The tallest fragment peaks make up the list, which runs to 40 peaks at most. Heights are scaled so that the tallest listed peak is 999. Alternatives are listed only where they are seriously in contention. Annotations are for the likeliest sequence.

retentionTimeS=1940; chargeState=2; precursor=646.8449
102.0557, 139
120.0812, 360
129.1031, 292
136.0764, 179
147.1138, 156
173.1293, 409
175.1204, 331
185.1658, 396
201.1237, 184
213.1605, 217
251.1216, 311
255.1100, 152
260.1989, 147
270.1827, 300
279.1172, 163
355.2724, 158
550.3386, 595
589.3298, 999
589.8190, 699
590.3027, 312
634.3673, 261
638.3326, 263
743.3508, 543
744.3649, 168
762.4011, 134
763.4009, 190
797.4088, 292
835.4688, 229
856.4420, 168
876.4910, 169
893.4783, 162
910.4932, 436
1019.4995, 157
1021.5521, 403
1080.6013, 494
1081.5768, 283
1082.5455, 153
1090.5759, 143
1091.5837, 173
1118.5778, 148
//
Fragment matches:
y1 +R: 175.1204
y4 +LYV: 550.3386
y7 +GLD: 835.4688
y8 +W: 1021.5521
y9++ +R: 589.3298
b6: 743.3508
b7 +L: 856.4420
b8 +Y: 1019.4995
b9 +V: 1118.5778
b2-NH3: 255.1100
a9: 1090.5759
prec-NH3++: 638.3326
immonium Y: 136.0764
a9 M+1: 1091.5837
Best match: DRWGLDLYVR - confident
Chemical formula: C59H89N17O16 | Theoretical neutral mass: 1291.6673 Da | Error: +6.1 ppm | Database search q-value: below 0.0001 | From protein: Chaperone protein HtpG (htpG, Q728G0) | Protein positions: 287-296 | Taxon: Nitratidesulfovibrio vulgaris | Order not fixed by the main ion series: G4-D6

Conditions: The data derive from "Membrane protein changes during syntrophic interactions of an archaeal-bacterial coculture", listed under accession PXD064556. The study's record names Nitratidesulfovibrio vulgaris str. Hildenborough and Methanococcus maripaludis S2. The sample: material: whole cells; medium: CCMA medium, anaerobic, 37 °C; time: stationary phase. Digestion enzyme: trypsin. Recorded with HCD fragmentation (instrument: Orbitrap Exploris 480).